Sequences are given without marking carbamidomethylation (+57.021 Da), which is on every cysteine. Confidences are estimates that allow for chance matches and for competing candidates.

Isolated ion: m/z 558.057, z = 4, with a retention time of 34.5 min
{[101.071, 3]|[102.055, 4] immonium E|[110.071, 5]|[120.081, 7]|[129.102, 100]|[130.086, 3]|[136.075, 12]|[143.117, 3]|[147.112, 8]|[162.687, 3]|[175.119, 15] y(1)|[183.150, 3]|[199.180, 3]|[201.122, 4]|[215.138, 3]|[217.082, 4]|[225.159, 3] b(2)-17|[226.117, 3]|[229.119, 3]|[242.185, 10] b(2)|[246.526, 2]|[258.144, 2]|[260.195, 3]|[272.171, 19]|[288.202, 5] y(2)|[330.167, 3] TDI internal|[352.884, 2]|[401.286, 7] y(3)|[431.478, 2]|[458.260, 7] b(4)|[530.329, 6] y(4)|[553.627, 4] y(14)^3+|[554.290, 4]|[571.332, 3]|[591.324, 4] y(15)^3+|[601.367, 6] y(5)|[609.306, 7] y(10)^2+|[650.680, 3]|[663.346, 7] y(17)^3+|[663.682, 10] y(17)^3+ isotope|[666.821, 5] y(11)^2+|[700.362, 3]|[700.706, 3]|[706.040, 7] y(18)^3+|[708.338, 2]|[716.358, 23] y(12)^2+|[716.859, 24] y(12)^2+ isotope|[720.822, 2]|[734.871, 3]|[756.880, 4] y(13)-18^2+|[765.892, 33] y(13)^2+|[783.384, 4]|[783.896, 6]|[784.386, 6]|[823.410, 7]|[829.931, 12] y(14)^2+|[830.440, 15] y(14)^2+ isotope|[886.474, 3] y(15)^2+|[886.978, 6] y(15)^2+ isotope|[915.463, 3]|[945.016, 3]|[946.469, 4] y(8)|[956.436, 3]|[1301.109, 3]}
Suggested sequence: LKTDIKVVDRDSEEAEIIR
P(correct): 99%
Could also be: none found
Matched intensity: 48% | From protein: Poly [ADP-ribose] polymerase 1 (PARP1, P09874) | Neutral mass: 2228.199 Da | Order taken from the database: T3-D4, R10-D11, S12-E14

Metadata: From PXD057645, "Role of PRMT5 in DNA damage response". The sample was obtained from Homo sapiens. Cleavage enzyme: trypsin. Fragmentation was carried out by HCD, with Orbitrap Exploris 240 as the instrument.